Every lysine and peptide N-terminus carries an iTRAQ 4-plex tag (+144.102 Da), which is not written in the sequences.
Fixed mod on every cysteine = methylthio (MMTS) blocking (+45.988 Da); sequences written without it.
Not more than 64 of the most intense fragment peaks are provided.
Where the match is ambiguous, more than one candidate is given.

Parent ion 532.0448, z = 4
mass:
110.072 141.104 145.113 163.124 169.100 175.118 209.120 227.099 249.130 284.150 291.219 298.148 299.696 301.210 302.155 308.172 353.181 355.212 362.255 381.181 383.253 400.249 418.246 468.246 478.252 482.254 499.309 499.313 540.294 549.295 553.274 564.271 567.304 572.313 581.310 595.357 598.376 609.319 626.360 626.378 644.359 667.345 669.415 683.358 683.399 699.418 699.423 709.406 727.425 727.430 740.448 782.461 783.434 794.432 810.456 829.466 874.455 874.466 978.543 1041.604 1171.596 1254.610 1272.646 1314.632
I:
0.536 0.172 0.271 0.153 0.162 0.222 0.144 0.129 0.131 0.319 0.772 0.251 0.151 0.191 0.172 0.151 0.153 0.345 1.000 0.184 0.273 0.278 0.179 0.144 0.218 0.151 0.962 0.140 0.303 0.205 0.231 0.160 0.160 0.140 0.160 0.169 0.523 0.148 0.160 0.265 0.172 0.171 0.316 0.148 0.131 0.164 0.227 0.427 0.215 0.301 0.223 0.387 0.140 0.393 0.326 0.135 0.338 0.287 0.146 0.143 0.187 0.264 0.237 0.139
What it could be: {"RVPETM[Oxidation]PAETLAAVHAK": "99%"}
Chemical formula: C87[13C]6H157N25[15N]2O27S
Monoisotopic mass: 2124.1605 Da
Mass error: -4.9 ppm
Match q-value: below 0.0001
Protein match: NAD(P)H dehydrogenase (quinone) (Lferr_0620, B5EMU4)
Position in protein: 38-54
Protein's organism: Acidithiobacillus ferrooxidans
Peaks accounted for:
110.072: Imm-H
291.219: y1
299.696: y4^2
301.210: b1
308.172: int AVH
355.212: b5-H2O^2
362.255: y2
383.253: b2-NH3
499.309: y3
598.376: y4
626.360: y11^2
626.378: b4
669.415: y5
699.423: a5
709.406: b5-H2O
727.425: b5
740.448: y6
810.456: b6-CH4SO
874.455: b6
1171.596: b9
1254.610: b10-H2O
1272.646: b10

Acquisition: Sample origin: Acidithiobacillus ferrooxidans ATCC 53993. The sample: strain: ATCC 53993; material: cells; itraq mix: control (114), adapted to 100 mM CdSO4 (115), 60 min shock in 75 mM CdSO4 (116). The protease used was trypsin. MS/MS acquired on TripleTOF 5600.